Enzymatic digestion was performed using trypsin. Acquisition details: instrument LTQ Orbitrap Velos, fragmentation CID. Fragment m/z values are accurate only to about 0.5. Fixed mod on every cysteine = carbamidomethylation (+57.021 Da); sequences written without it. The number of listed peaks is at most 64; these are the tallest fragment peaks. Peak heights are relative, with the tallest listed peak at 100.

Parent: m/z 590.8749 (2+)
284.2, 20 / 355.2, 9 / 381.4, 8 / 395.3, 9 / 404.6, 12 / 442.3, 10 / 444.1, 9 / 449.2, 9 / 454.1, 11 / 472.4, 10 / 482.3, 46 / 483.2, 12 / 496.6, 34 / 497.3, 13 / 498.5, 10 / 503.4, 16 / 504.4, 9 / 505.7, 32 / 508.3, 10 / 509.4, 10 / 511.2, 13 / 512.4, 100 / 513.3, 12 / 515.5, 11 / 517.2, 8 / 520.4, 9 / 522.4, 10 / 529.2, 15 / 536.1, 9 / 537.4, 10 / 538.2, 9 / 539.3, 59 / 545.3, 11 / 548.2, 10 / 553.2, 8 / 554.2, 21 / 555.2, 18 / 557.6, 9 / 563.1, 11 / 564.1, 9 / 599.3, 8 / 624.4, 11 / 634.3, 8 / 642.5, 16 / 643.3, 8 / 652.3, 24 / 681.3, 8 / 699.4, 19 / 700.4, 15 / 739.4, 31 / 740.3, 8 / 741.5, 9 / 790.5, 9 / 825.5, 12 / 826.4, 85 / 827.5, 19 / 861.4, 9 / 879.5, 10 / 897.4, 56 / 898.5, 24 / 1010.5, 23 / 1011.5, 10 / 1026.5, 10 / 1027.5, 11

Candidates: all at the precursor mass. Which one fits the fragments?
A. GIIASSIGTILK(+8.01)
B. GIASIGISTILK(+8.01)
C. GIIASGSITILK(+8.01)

Option A: GIIASSIGTILK(+8.01). The counts of b and y ions that match are 17 for A, 8 for B and 13 for C.

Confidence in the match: near certain
Labelled peaks: [(284.2, "b3"), (355.2, "b4"), (442.3, "b5"), (449.2, "y9++"), (482.3, "y4"), (483.2, "y4 M+1"), (505.7, "y10++"), (511.2, "b6-H2O"), (529.2, "b6"), (539.3, "y5"), (634.3, "y6-H2O"), (652.3, "y6"), (681.3, "b8-H2O"), (699.4, "b8"), (739.4, "y7"), (740.3, "y7 M+1"), (826.4, "y8"), (827.5, "y8 M+1"), (879.5, "y9-H2O"), (897.4, "y9"), (898.5, "y9 M+1"), (1010.5, "y10"), (1011.5, "y10 M+1"), (1026.5, "b11")]